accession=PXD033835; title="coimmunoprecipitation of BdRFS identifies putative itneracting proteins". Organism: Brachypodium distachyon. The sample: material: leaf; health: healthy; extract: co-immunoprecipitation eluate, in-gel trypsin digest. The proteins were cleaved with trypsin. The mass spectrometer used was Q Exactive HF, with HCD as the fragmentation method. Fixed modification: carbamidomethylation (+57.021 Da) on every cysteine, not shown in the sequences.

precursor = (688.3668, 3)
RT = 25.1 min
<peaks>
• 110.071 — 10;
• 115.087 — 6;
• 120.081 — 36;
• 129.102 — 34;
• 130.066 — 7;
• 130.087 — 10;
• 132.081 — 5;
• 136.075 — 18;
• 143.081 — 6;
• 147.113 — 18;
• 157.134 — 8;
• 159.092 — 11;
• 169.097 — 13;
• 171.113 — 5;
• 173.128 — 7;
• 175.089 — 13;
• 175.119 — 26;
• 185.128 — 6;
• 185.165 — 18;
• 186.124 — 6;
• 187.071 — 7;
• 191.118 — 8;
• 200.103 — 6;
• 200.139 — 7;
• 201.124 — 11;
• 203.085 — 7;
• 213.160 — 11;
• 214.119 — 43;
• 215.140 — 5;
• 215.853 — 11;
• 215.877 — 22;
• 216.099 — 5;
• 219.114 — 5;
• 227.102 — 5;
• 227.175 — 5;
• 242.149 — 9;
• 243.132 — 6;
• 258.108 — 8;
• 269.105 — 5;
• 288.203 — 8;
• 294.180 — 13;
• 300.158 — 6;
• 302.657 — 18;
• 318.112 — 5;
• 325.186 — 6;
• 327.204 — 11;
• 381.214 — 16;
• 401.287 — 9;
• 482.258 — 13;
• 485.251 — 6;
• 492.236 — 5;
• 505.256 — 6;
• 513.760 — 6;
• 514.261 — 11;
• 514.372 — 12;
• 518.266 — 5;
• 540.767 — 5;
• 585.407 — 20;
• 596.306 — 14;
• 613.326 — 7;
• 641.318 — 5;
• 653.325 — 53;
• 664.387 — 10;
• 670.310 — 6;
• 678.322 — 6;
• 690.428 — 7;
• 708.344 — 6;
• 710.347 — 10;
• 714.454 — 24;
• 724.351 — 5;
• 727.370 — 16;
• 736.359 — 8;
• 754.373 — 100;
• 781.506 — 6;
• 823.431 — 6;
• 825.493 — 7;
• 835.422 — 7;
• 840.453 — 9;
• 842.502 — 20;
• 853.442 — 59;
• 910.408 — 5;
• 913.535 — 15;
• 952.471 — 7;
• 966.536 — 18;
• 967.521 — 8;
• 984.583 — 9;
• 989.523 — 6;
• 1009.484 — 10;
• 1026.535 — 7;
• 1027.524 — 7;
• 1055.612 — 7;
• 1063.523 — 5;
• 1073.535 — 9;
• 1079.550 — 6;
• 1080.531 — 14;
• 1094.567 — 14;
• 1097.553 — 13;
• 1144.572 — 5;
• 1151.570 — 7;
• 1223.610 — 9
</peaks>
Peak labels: 147.113 [y1] | 294.180 [y2] | 381.214 [y3] | 482.258 [y4] | 596.306 [y5] | 653.325 [y6] | 754.373 [y7] | 853.442 [y8] | 966.536 [y9] | 1094.567 [y11] | 1223.610 [y12] | 214.119 [b2] | 327.204 [b3] | 613.326 [b6] | 727.370 [b7] | 840.453 [b8] | 1026.535 [b10] | 1097.553 [b11] | 129.102 [y1-H2O] | 130.087 [y1-NH3] | 736.359 [y7-H2O] | 835.422 [y8-H2O] | 710.347 [b7-NH3] | 823.431 [b8-NH3] | 952.471 [b9-NH3] | 1009.484 [b10-NH3] | 1079.550 [b11-H2O] | 1080.531 [b11-NH3] | 186.124 [a2] | 157.134 [AL-CO internal] | 173.128 [VT-CO internal] | 185.128 [AL internal] | 185.165 [LV-CO internal] | 187.071 [EG internal] | 201.124 [VT internal] | 213.160 [LV internal] | 215.140 [LT internal] | 216.099 [TN internal] | 242.149 [GAL internal] | 243.132 [LE internal] | 258.108 [EGA internal] | 120.081 [imm F]
Proposed sequence: VNLTNANLEGALVTGNTSFK
Match confidence: 99%
Alternatives: n/a
Elemental formula: C89H147N25O31
Calculated mass: 2062.0695 Da
Mass error: +4.4 ppm
Bond coverage: 16 of 19
Precursor neutral mass: 2062.079 Da